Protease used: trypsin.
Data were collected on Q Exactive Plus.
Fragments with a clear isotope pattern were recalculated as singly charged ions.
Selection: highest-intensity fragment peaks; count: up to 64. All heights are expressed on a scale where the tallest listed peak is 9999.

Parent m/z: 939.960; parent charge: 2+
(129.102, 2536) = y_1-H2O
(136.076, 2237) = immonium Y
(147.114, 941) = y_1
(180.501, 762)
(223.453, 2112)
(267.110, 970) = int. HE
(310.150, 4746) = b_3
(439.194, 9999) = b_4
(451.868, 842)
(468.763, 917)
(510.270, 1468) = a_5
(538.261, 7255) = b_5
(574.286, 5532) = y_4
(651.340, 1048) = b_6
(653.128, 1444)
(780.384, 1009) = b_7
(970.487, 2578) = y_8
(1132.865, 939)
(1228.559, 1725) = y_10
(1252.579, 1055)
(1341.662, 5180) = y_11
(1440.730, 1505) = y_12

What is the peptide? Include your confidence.
TAHEVIEEPDAIYTYK 0.99

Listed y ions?
y1, y4, y8, y10, y11 and y12.